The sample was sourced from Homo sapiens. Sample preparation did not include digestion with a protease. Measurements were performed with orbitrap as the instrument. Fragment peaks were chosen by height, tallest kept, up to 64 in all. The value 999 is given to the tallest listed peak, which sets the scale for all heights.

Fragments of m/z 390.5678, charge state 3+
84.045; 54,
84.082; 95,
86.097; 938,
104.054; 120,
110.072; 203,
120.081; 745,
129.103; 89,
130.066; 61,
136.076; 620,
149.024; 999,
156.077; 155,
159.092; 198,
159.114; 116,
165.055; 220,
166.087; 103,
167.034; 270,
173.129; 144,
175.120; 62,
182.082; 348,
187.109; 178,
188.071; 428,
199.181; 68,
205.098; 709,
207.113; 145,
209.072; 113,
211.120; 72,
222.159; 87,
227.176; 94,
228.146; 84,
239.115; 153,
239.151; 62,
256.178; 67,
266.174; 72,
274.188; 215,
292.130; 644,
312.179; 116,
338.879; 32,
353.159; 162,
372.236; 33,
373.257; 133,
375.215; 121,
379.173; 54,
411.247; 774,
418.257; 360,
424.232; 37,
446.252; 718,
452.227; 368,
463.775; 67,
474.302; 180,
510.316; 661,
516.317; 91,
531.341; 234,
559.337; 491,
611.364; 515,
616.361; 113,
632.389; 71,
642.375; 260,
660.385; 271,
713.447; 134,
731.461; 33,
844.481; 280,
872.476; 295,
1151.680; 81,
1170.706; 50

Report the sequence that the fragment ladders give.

The precursor appears at m/z 390.5678 with charge 3+; its neutral mass is 1168.682 Da.

y ladder, read from the C-terminal end, beginning with water plus a proton (19.018):
y1 156.077: +137.059 = H
y2 312.179: +156.102 = R
y3 411.247: +99.068 = V
y4 510.316: +99.069 = V
y5 611.364: +101.048 = T
From the final y ion to the whole peptide (MH+): 558.32 = a gap of unknown composition

b ions: N-terminus first, starting mass one proton (1.007):
b2 228.146: +227.139 = a gap that may be A + R, or L/I + N, or Q + V (this step gives no order)
b3 375.215: +147.069 = F
b4 446.252: +71.037 = A
b5 559.337: +113.085 = L/I
b6 660.385: +101.048 = T

The steps fix [227.139]FALTVVRH, where a mass stands for residues that they leave open. I and L are not distinguished.

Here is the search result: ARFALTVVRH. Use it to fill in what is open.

- AR: calculated 227.138, observed 227.139
The whole peptide comes to 1168.683 Da, against 1168.682 measured.

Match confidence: 0.99
Labelled peaks:
* 86.10 = Imm-L/I
* 110.07 = Imm-H
* 120.08 = Imm-F
* 156.08 = y1
* 211.12 = b2-17
* 228.15 = b2
* 312.18 = y2
* 375.22 = b3
* 411.25 = y3
* 418.26 = a4
* 446.25 = b4
* 510.32 = y4
* 531.34 = a5
* 559.34 = b5
* 611.36 = y5
* 632.39 = a6
* 642.38 = b6-18
* 660.39 = b6